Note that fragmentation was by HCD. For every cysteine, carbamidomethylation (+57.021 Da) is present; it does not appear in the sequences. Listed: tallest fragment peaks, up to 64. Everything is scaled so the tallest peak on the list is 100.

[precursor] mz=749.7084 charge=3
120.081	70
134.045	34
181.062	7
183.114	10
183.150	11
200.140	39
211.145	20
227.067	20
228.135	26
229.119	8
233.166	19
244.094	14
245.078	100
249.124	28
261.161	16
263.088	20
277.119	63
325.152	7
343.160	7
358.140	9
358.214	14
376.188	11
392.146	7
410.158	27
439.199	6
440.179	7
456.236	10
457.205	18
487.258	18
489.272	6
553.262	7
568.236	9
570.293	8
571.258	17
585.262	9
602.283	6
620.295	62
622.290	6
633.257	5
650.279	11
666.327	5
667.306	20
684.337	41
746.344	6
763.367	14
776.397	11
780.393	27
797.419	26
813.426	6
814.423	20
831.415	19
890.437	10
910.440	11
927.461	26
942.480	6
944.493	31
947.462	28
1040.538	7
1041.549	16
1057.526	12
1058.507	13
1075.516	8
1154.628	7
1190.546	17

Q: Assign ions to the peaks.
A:
  134.045 y1 +D
  263.088 y2 +E
  410.158 y3 +F
  620.295 y5 +PL
  776.397 y6 +R
  890.437 y7 +N
  947.462 y8 +G
  1075.516 y9 +Q
  1190.546 y10 +D
  228.135 b2 +NL
  457.205 b4 +ND
  585.262 b5 +Q
  684.337 b6 +V
  797.419 b7 +L
  944.493 b8 +F
  814.423 b14++
  1057.526 b18++
  245.078 y2-H2O
  392.146 y3-H2O
  602.283 y5-H2O
  1058.507 y9-NH3
  325.152 b3-NH3
  439.199 b4-H2O
  440.179 b4-NH3
  568.236 b5-NH3
  666.327 b6-H2O
  667.306 b6-NH3
  780.393 b7-NH3
  927.461 b8-NH3
  1040.538 b9-NH3
  200.140 a2
  183.150 internal-PL-CO
  211.145 internal-PL
  229.119 internal-ID
  233.166 internal-LF-CO
  244.094 internal-DQ
  249.124 internal-FE-CO
  261.161 internal-LF
  277.119 internal-FE
  343.160 internal-LND
  358.140 internal-NDQ
  358.214 internal-PLF
  376.188 internal-FID
  456.236 internal-QGNR
  487.258 internal-PLFE
  489.272 internal-LFID
  120.081 imm F

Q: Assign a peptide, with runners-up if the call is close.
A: NLNDQVLFIDQGNRPLFED (0.99)

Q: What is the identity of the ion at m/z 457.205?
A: m/z: 457.205 | Ion: b4 | Description: the first 4 residues (NLND), charge 1+

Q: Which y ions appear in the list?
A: y1, y2, y3, y5, y6, y7, y8, y9 and y10.

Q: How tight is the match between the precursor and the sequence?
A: The calculated m/z is 749.7062, so the error is +2.9 ppm.